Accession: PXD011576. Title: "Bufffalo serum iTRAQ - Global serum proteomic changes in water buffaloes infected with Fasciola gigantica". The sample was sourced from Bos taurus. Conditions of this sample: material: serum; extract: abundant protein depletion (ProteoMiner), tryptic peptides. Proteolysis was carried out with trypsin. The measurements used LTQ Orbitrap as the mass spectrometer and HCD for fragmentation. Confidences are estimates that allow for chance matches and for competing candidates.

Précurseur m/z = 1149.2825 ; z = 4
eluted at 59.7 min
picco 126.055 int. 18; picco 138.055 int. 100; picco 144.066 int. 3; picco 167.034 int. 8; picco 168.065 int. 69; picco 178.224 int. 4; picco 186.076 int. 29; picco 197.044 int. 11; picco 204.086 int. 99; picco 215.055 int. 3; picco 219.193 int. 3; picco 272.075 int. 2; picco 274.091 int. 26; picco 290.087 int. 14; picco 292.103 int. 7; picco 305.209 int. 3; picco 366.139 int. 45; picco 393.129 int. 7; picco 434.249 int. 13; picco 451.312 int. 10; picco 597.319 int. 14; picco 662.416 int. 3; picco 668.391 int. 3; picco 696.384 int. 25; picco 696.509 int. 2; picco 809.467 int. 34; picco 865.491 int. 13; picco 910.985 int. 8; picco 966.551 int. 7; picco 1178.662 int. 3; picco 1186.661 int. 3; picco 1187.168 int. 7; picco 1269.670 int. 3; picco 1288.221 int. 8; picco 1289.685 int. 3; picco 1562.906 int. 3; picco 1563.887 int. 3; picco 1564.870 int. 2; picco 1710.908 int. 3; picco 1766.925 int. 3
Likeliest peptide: [iTRAQ8plex]-EYVLPSFEVQLTPNK[iTRAQ8plex] plus an N-glycan near 2222 Da; its composition is open, probability 0.90
Measured neutral mass: 4593.101 Da
What each peak is: 451.312 = y(1); 662.416 = y(3); 1563.887 = y(11); 434.249 = b(1); 597.319 = b(2); 696.384 = b(3); 809.467 = b(4); 1269.670 = b(8); 1710.908 = b(12); 668.391 = a(3); 138.055 = HexNAc fragment oxonium; 144.066 = HexNAc fragment oxonium; 168.065 = HexNAc-2H2O oxonium; 186.076 = HexNAc-H2O oxonium; 204.086 = HexNAc oxonium; 274.091 = NeuAc-H2O oxonium; 292.103 = NeuAc oxonium; 366.139 = HexHexNAc oxonium; 1186.661 = Y0++; 1288.221 = Y1++; 305.209 = cleaved tag; 1187.168 = Y0++ M+1